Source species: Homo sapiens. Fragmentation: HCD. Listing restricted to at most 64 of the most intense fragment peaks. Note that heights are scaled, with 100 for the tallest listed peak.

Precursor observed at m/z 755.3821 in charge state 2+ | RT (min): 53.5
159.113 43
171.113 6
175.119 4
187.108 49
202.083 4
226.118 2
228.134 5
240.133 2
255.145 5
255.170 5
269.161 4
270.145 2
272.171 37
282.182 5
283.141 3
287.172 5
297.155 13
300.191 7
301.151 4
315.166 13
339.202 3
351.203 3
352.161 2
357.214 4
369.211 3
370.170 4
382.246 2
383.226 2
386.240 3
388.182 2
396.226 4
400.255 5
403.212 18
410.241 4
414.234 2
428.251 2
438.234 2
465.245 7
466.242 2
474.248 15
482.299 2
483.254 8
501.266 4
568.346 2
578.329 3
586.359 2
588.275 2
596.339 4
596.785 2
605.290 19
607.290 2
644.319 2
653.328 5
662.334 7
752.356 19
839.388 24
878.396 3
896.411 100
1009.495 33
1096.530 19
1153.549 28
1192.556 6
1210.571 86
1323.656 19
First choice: SVIGGSLGSFMAMPR [0.99]
Error: +1.1 ppm
Bonds covered: 13 of 14
From protein: Cyclin-dependent kinase 17 (CDK17, Q00537)
Protein positions: 75-89
Measured neutral mass: 1508.750 Da
Stretches of unproven order: S1-V2
Ion assignments: 159.113 is a2, 171.113 is int. IG, 175.119 is y1, 187.108 is b2, 202.083 is int. GGS, 228.134 is int. IGG, 255.145 is y2-NH3, 272.171 is y2, 282.182 is b3-H2O, 300.191 is b3, 315.166 is int. IGGS, 339.202 is b4-H2O, 357.214 is b4, 386.240 is a5, 396.226 is b5-H2O, 403.212 is y3, 414.234 is b5, 474.248 is y4, 483.254 is b6-H2O, 501.266 is b6, 596.339 is b7-H2O, 596.785 is y12-H2O^2+, 605.290 is y5, 653.328 is y13-H2O^2+, 662.334 is y13^2+, 752.356 is y6, 839.388 is y7, 878.396 is y8-H2O, 896.411 is y8, 1009.495 is y9, 1096.530 is y10, 1153.549 is y11, 1192.556 is y12-H2O, 1210.571 is y12, 1323.656 is y13